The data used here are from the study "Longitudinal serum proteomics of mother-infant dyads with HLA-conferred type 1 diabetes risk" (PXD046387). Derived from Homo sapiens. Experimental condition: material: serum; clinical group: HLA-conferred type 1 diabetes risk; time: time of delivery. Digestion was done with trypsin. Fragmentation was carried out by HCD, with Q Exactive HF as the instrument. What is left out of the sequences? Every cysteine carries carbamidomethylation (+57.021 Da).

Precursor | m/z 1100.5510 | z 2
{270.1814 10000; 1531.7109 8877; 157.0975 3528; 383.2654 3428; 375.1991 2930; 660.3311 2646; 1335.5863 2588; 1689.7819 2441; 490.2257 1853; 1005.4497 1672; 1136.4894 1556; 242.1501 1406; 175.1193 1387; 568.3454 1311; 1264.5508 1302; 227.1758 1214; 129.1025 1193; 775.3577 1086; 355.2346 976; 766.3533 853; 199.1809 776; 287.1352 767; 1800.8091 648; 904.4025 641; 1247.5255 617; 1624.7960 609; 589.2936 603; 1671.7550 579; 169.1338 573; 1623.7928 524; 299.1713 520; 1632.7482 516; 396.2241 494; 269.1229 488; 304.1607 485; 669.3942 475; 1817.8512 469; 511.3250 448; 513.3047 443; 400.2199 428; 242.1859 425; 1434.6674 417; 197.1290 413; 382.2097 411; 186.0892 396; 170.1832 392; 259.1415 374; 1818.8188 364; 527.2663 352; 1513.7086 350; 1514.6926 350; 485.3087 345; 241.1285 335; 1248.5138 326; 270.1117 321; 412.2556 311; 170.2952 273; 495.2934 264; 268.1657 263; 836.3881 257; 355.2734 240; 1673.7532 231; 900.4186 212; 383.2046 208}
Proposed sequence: [+43.0058]-ILLQGTPVAQMTEDAVDAER
Confidence: highly likely
Molecular formula: C92H154N26O34S; Theoretical neutral mass: 2199.0841 Da; Matched intensity: 92%; Bond coverage: 19 of 19; Protein match: Complement C3 (C3, P01024); Protein's organism: Homo sapiens; Precursor neutral mass: 2199.087 Da
Ions assigned: 270.1814 -> b2, 1531.7109 -> y14, 157.0975 -> b1, 383.2654 -> b3, 375.1991 -> y3, 660.3311 -> y6, 1335.5863 -> y12, 1689.7819 -> y16, 490.2257 -> y4, 1005.4497 -> y9, 1136.4894 -> y10, 242.1501 -> int(LQ), 175.1193 -> y1, 568.3454 -> b5, 1264.5508 -> y11, 227.1758 -> int(LL), 129.1025 -> a1, 775.3577 -> y7, 355.2346 -> int(LLQ), 766.3533 -> y14^2, 199.1809 -> int(LL-CO), 287.1352 -> y2-NH3, 1800.8091 -> y17-NH3, 904.4025 -> y8, 1247.5255 -> y11-NH3, 589.2936 -> y5, 1671.7550 -> y16-H2O, 169.1338 -> int(PV-CO), 299.1713 -> int(LQG), 1632.7482 -> y15, 396.2241 -> int(PVAQ), 304.1607 -> y2, 669.3942 -> b6, 1817.8512 -> y17, 511.3250 -> b4, 400.2199 -> int(LQGT), 242.1859 -> a2, 1434.6674 -> y13, 197.1290 -> int(PV), 186.0892 -> int(QG), 527.2663 -> int(PVAQM), 1513.7086 -> y14-H2O, 1514.6926 -> y14-NH3, 412.2556 -> int(LLQG), 268.1657 -> int(PVA), 836.3881 -> y16-H2O^2, 355.2734 -> a3, 900.4186 -> y17-H2O^2